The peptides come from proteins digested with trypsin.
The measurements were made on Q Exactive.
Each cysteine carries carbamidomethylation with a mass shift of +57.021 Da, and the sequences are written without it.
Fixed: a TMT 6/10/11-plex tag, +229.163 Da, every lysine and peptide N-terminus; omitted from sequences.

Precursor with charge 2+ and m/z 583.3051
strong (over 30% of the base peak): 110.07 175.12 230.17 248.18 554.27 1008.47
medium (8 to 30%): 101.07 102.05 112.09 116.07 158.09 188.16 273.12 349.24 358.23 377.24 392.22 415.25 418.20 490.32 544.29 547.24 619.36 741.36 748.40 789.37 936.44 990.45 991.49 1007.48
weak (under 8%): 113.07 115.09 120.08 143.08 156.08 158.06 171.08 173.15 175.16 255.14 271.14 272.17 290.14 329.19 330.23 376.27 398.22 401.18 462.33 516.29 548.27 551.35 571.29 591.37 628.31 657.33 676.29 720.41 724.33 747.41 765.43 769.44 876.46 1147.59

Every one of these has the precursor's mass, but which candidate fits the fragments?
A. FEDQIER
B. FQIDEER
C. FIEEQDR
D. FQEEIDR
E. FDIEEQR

C: FIEEQDR.

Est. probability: 99%
Peak annotations:
101.07: imm Q
102.05: imm E
112.09: imm R-17
120.08: imm F
158.09: y1-17
175.12: y1
230.17: intact tag
273.12: y2-17
290.14: y2
349.24: a1
377.24: b1
401.18: y3-17
418.20: y3
462.33: a2
490.32: b2
547.24: y4
591.37: a3
619.36: b3
676.29: y5
720.41: a4
748.40: b4
789.37: y6
876.46: b5
991.49: b6